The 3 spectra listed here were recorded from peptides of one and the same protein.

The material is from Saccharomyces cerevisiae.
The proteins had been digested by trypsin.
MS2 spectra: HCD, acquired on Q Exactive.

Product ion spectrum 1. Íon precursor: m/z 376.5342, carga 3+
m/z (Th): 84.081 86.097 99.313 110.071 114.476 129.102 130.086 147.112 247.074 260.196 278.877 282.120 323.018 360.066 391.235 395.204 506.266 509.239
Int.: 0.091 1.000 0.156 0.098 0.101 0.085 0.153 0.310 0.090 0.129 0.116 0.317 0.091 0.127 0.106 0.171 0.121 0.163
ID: SGHINIDMLK
Reliability: 0.99
Could also be: none in contention
Ions assigned: 84.081 = Imm-K-NH3, 86.097 = Imm-L/I, 110.071 = Imm-H, 129.102 = y(1)-H2O+, 130.086 = y(1)-NH3+, 147.112 = y(1)+, 247.074 = internal DM, 260.196 = y(2)+, 282.120 = b(3)+, 391.235 = y(3)+, 395.204 = b(4)+, 506.266 = y(4)+, 509.239 = b(5)+

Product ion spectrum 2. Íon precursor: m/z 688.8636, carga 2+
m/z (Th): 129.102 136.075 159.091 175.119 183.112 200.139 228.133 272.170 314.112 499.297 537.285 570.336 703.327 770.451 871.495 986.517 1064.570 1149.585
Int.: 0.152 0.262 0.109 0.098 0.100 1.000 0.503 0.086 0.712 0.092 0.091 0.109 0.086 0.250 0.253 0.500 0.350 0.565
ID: NLYDTSLANLPR
Reliability: 0.99
Could also be: none in contention
Ions assigned: 136.075 = Imm-Y, 175.119 = y(1)+, 200.139 = a(2)+, 228.133 = b(2)+, 272.170 = y(2)+, 499.297 = y(4)+, 570.336 = y(5)+, 770.451 = y(7)+, 871.495 = y(8)+, 986.517 = y(9)+, 1149.585 = y(10)+

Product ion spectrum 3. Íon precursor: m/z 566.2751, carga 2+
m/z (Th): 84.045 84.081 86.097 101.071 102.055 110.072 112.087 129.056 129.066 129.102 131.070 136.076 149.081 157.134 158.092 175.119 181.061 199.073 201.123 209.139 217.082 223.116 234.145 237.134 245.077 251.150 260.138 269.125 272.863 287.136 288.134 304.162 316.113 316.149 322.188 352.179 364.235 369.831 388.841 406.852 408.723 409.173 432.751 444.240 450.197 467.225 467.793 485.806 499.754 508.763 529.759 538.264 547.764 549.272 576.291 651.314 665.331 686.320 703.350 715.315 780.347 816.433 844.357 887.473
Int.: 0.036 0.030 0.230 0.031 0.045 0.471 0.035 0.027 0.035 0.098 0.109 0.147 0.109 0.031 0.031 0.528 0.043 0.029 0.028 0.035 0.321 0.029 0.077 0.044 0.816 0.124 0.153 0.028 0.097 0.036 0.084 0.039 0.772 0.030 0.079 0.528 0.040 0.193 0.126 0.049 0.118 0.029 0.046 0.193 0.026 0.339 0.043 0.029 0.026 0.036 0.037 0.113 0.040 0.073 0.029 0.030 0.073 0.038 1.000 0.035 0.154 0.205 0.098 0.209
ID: DEALHVYER
Reliability: 0.99
Could also be: none in contention
Ions assigned: 84.045 = Imm-E-H2O, 86.097 = Imm-L/I, 102.055 = Imm-E, 110.072 = Imm-H, 112.087 = Imm-R-NH3, 136.076 = Imm-Y, 158.092 = y(1)-NH3+, 175.119 = y(1)+, 209.139 = internal HV-CO, 217.082 = a(2)+, 237.134 = internal HV, 245.077 = b(2)+, 251.150 = internal LH, 287.136 = y(2)-NH3+, 304.162 = y(2)+, 316.113 = b(3)+, 322.188 = internal ALH, 352.179 = y(5)++, 408.723 = y(6)++, 444.240 = y(7)++, 450.197 = y(3)-NH3+, 467.225 = y(3)+, 499.754 = y(8)-H2O++, 508.763 = y(8)++, 549.272 = y(4)-NH3+, 665.331 = b(6)+, 686.320 = y(5)-NH3+, 703.350 = y(5)+, 816.433 = y(6)+, 887.473 = y(7)+

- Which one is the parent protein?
  N-terminal acetyltransferase B complex subunit MDM20 (MDM20, Q12387).

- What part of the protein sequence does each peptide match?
  DEALHVYER (92-100), SGHINIDMLK (339-348), NLYDTSLANLPR (504-515).

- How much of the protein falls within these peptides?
  Out of 796 residues, 31; that is 4%.